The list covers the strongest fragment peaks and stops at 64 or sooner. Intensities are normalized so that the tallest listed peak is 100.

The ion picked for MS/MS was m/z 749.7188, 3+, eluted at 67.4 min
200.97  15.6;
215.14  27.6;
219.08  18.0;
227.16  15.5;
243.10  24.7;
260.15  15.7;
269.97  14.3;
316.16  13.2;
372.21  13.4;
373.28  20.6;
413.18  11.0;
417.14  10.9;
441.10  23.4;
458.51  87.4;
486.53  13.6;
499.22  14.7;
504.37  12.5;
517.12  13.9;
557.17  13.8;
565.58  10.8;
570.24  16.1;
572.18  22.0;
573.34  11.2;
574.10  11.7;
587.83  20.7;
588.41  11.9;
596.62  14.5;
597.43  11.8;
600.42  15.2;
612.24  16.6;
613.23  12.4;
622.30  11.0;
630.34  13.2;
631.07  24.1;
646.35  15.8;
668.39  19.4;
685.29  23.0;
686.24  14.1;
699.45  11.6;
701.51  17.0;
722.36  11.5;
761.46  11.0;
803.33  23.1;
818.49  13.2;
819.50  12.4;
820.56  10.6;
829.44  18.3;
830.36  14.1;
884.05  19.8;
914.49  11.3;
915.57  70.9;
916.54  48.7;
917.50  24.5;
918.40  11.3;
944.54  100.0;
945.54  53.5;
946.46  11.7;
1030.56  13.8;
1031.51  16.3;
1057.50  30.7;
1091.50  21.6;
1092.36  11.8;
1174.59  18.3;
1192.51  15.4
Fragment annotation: y6 646.35; y7 761.46; y8 818.49; y9 915.57; y9 2+ 458.51; y10 1030.56; y11 2+ 572.18; b2 243.10; b3 372.21; b7 803.33; b11-H2O 2+ 600.42; a2 215.14
Possible identities:
* LEELGNM(ox)LTSLDPGDSIVVTK | confident, 99%
Modified residues: oxidation on M7; Calculated monoisotopic mass: 2246.1352 Da; Error: -0.3 ppm; Backbone bonds with an ion: 9 of 20; Neutral mass: 2246.135 Da; Order taken from the database: L1-E2, L4-M7, L8-S10, S16-K21

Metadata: Organism(s): Arabidopsis thaliana. The protein sample was treated with trypsin for digestion. Instrument: Orbitrap Fusion; fragmentation: HCD. Fragment tolerance: 0.5 m/z.